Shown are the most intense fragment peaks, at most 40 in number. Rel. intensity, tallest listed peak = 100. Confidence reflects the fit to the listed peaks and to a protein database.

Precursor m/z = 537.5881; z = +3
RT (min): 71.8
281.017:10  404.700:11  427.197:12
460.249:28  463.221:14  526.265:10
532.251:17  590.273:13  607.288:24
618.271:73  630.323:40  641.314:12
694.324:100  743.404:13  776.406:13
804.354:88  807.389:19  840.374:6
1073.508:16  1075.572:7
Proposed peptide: HYGPYWLSM[+15.9949]ANAGK - probable
Mods: oxidation on M9; Mass error: +4.8 ppm; Matched intensity: 76%; Bond coverage: 5 of 13; Protein: Peptidyl-prolyl cis-trans isomerase (ppib.S, Q5XGR3); Location: 132-145; Organism: Xenopus laevis; Observed mass: 1609.742 Da; Order taken from the database: H1-Y5, A10-K14
Fragment matches:
- y5, 460.249
- a5, 590.273
- y6, 607.288
- b5, 618.271
- y7-CH4SO, 630.323
- y7, 694.324
- y8-CH4SO, 743.404
- b6, 804.354
- y8, 807.389

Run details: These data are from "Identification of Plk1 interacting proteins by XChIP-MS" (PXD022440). The sample was prepared from Xenopus laevis. Experimental condition: material: chromatin immunoprecipitate from sperm nuclei replicated in egg extract; extract: formaldehyde cross-linked chromatin immunoprecipitation, in-gel tryptic digest. Enzymatic digestion was performed using trypsin. Which instrument? TripleTOF 4600.